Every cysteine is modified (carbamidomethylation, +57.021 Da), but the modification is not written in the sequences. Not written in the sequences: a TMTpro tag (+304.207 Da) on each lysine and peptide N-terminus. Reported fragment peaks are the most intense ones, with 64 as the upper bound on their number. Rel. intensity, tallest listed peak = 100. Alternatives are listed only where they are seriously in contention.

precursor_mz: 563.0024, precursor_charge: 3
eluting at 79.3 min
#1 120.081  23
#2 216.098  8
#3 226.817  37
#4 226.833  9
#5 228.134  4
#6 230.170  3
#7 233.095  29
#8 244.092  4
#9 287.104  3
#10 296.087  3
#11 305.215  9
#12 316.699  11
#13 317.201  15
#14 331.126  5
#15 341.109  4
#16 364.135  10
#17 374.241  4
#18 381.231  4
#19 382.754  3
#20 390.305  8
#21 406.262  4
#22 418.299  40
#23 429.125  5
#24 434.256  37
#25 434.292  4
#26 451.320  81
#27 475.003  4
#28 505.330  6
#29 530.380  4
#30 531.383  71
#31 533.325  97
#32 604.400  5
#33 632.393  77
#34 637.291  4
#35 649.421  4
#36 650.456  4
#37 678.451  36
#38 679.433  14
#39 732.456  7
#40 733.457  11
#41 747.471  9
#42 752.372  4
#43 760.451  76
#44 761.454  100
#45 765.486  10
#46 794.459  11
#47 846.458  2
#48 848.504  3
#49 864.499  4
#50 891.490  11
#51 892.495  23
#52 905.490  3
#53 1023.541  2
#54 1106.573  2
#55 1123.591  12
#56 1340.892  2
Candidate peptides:
* LLFSQDDIK, almost certain
PTMs: only the fixed ones
Elemental formula: C65[13C]14H129N13[15N]4O22
Monoisotopic mass: 1685.9849 Da
Error: +0.3 ppm
Share of listed intensity explained: 35%
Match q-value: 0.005
Residues the ladder does not order: none
Peak labels:
#1 120.081  23 (imm F)
#2 216.098  8 (?)
#3 226.817  37 (?)
#4 226.833  9 (?)
#5 228.134  4 (?)
#6 230.170  3 (?)
#7 233.095  29 (?)
#8 244.092  4 (?)
#9 287.104  3 (?)
#10 296.087  3 (?)
#11 305.215  9 (tag ion)
#12 316.699  11 (?)
#13 317.201  15 (?)
#14 331.126  5 (int. SQD)
#15 341.109  4 (?)
#16 364.135  10 (?)
#17 374.241  4 (?)
#18 381.231  4 (?)
#19 382.754  3 (?)
#20 390.305  8 (a1)
#21 406.262  4 (?)
#22 418.299  40 (b1)
#23 429.125  5 (?)
#24 434.256  37 (?)
#25 434.292  4 (y1-NH3)
#26 451.320  81 (y1)
#27 475.003  4 (?)
#28 505.330  6 (?)
#29 530.380  4 (?)
#30 531.383  71 (b2)
#31 533.325  97 (?)
#32 604.400  5 (?)
#33 632.393  77 (?)
#34 637.291  4 (?)
#35 649.421  4 (?)
#36 650.456  4 (a3)
#37 678.451  36 (b3)
#38 679.433  14 (y3)
#39 732.456  7 (?)
#40 733.457  11 (?)
#41 747.471  9 (b4-H2O)
#42 752.372  4 (?)
#43 760.451  76 (?)
#44 761.454  100 (?)
#45 765.486  10 (b4)
#46 794.459  11 (y4)
#47 846.458  2 (?)
#48 848.504  3 (?)
#49 864.499  4 (?)
#50 891.490  11 (?)
#51 892.495  23 (?)
#52 905.490  3 (y5-NH3)
#53 1023.541  2 (?)
#54 1106.573  2 (b7-NH3)
#55 1123.591  12 (b7)
#56 1340.892  2 (?)

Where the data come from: The digest was prepared with trypsin. Tandem mass spectra were obtained on Orbitrap Fusion Lumos.